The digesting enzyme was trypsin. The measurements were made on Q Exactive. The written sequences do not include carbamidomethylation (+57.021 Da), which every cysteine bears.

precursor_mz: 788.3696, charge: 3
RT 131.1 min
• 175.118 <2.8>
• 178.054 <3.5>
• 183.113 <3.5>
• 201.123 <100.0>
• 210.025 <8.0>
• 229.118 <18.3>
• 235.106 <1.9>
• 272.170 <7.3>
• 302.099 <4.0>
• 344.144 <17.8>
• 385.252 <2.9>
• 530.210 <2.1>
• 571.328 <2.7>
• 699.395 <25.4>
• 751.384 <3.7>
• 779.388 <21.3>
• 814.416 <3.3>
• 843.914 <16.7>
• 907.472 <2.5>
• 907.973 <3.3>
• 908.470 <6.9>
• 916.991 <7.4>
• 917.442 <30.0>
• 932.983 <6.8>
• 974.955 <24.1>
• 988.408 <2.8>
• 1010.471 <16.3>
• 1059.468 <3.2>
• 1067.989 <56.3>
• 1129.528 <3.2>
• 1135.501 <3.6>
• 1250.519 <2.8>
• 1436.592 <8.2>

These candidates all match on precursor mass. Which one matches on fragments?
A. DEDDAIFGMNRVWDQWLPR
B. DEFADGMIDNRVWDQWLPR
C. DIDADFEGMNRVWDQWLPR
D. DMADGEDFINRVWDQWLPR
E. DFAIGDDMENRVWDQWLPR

C (DIDADFEGMNRVWDQWLPR). Tally of matched b and y ions: 7 for A, 6 for B, 15 for C, 6 for D and 6 for E.

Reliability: 99%
Peak annotations: 175.118 (y1), 201.123 (a2), 229.118 (b2), 272.170 (y2), 302.099 (DAD internal), 344.144 (b3), 385.252 (y3), 530.210 (b5), 571.328 (y4), 699.395 (y5), 779.388 (y12 2+), 814.416 (y6), 843.914 (y13 2+), 917.442 (y14 2+), 974.955 (y15 2+), 1010.471 (y16 2+), 1059.468 (y17-NH3 2+), 1067.989 (y17 2+)